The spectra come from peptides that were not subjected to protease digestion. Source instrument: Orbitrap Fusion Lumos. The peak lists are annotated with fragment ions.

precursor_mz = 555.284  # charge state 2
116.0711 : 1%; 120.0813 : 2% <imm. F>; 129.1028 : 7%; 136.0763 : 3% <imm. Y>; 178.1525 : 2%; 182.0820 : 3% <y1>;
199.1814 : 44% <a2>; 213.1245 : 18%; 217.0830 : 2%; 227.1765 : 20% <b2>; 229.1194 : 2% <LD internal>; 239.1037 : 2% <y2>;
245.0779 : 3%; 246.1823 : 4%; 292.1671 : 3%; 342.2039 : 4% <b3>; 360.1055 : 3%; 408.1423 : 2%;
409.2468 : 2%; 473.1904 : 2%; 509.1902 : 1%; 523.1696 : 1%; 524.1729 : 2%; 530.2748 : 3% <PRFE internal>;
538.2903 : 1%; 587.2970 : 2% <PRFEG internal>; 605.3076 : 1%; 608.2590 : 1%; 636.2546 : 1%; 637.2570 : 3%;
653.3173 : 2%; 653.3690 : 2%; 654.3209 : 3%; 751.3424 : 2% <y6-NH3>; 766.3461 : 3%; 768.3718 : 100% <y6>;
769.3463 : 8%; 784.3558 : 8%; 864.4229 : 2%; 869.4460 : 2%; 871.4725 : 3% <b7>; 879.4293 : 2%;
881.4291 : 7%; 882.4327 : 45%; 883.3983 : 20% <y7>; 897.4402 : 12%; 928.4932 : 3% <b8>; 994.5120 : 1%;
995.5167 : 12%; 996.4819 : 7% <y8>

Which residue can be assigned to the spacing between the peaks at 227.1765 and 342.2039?
For a gap of 115.0274, the match is aspartate (D), with residue mass 115.0269.

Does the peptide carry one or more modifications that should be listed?
No, there is none to report.

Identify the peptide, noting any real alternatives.
#1 LLDPRFEGY, 98%

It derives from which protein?
NudC domain-containing protein 1 (NUDCD1, Q96RS6), residues 15 to 23.

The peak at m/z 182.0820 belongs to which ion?
The identity of the m/z 182.0820 peak is y1: the last residue (Y), charge 1+.